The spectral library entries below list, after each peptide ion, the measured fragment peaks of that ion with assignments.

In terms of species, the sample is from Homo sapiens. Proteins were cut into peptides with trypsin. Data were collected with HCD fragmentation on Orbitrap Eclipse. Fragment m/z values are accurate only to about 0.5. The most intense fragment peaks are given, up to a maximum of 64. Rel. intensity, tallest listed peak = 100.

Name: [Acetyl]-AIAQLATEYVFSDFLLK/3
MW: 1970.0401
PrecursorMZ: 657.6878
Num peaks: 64
119.99 29 imm(F)
129.17 23 y1-H2O+
136.08 70 imm(Y)
147.17 26 y1+
183.01 15
185.18 16
186.00 17
199.26 19
226.21 13
227.13 70 b2+
231.17 19
235.11 17
242.24 15 y2-H2O+
260.98 21
296.22 16
298.17 44 b3+
313.17 21
374.35 13
405.96 16
426.09 16
445.10 17
458.31 14
459.96 13
470.18 15
485.21 25
488.01 13
498.16 17
508.18 14
539.26 49 b5+
540.38 20 b5+ 13C
541.41 17
570.32 15
592.32 16 b6-H2O+
596.28 17
610.30 22 b6+
612.17 19
634.00 14
635.30 16 y5+
648.67 36
664.39 13
675.44 23
684.55 17
693.51 21
701.43 13
722.50 70 y6+
723.35 51
732.14 30
781.18 17
794.45 17
799.79 17 b14++
809.14 14
822.46 28 b8-H2O+
826.48 14
845.54 22
854.77 13
864.45 16
869.46 100 y7+
870.48 59 y7+ 13C
911.07 15
968.60 55 y8+
969.62 22 y8+ 13C
1048.80 21
1131.57 24 y9+
1361.74 17 y11+
Est. probability: 0.99

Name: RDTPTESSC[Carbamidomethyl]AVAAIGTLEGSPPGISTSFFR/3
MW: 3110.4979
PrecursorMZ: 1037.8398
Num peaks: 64
498.97 9
506.41 10 y9++
535.56 7
555.06 66 y10++
556.15 11
588.70 7
602.85 22 b11++
638.50 44 b12++
639.28 9
665.00 15
673.85 36 b13++
674.55 18
700.49 7 b6+
730.54 25 b14++
744.40 20 y6+
745.45 9 y6+ 13C
758.86 10 b15++
787.48 8 b7+
800.62 7 b16-H2O++
836.00 11
837.72 7
843.56 8
857.22 19
860.10 9
862.60 13
873.44 7
888.46 7
892.62 7
901.10 10
905.67 7
912.68 8
914.41 10 y8+
915.24 10
917.56 7
927.98 7
937.33 7
950.13 7 b19-H2O++
1011.55 17 y9+
1034.25 8
1068.73 7
1070.14 9
1105.54 20 b10+
1106.59 10 b10+ 13C
1108.66 100 y10+
1109.62 70 y10+ 13C
1110.69 19
1195.60 25 y11+
1196.66 12 y11+ 13C
1204.62 22 b11+
1205.54 16 b11+ 13C
1252.67 41 y12+
1253.71 23 y12+ 13C
1254.72 14
1275.60 17 b12+
1276.59 10 b12+ 13C
1346.66 22 b13+
1347.66 19 b13+ 13C
1348.74 7
1381.73 23 y13+
1382.81 27
1383.69 7
1459.78 8 b14+
1460.73 7 b14+ 13C
1494.77 7 y14+
Est. probability: 0.99